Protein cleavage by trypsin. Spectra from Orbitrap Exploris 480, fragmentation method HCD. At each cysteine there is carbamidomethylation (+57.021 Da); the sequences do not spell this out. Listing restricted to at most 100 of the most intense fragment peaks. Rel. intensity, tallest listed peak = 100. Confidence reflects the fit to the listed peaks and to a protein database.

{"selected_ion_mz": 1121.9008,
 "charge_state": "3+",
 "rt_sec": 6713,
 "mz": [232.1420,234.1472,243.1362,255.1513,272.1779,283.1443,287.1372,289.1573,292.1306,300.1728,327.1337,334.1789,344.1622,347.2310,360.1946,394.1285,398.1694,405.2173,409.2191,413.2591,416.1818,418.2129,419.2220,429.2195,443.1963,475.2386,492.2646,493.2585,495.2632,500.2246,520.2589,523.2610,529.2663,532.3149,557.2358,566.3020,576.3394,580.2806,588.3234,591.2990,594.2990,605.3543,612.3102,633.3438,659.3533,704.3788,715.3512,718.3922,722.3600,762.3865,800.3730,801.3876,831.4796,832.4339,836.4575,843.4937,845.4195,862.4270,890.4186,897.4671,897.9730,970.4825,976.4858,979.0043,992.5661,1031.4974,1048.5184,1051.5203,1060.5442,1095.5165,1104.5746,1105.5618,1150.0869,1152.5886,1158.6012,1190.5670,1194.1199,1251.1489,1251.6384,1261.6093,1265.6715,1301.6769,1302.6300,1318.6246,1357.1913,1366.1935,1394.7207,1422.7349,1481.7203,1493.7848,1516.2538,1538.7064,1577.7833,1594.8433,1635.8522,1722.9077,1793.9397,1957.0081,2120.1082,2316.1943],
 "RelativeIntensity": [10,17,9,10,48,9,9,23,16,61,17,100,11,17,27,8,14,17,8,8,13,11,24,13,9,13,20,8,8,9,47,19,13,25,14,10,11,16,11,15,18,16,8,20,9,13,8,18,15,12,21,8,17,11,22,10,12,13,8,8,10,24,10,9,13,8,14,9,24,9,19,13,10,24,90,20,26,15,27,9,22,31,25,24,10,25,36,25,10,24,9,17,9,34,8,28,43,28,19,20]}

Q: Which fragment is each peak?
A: y2 = 234.1472 | y3 = 347.2310 | y5 = 576.3394 | y7 = 836.4575 | y8 = 992.5661 | y9 = 1152.5886 | y10 = 1265.6715 | y11 = 1394.7207 | y12 = 1493.7848 | y13 = 1594.8433 | y14 = 1722.9077 | y15 = 1793.9397 | y15 2+ = 897.4671 | y16 = 1957.0081 | y16 2+ = 979.0043 | y17 2+ = 1060.5442 | y19 = 2316.1943 | y19 2+ = 1158.6012 | y20 2+ = 1194.1199 | y21 2+ = 1251.1489 | y22 2+ = 1301.6769 | y23 2+ = 1366.1935 | y24 2+ = 1422.7349 | b3 = 334.1789 | b4 = 520.2589 | b5 = 633.3438 | b6 = 762.3865 | b9 = 1048.5184 | y16-NH3 2+ = 970.4825 | y17-H2O 2+ = 1051.5203 | y19-NH3 2+ = 1150.0869 | y23-H2O 2+ = 1357.1913 | b7-H2O = 845.4195 | b9-NH3 = 1031.4974 | a4 = 492.2646 | a5 = 605.3543 | int. LE = 243.1362 | int. LW-CO = 272.1779 | int. NAP = 283.1443 | int. TNA = 287.1372 | int. LW = 300.1728 | int. PVY = 360.1946 | int. LWL = 413.2591 | int. ETNA = 416.1818 | int. WLE = 429.2195 | int. PVYY = 523.2610 | int. PVYYA = 594.2990 | int. PVYYAQ = 722.3600 | y15 2+ M+1 = 897.9730

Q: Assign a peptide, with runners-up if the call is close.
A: GYLWLETNAPVYYAQTVEICRPYTQLSK
Chance of being right: 99%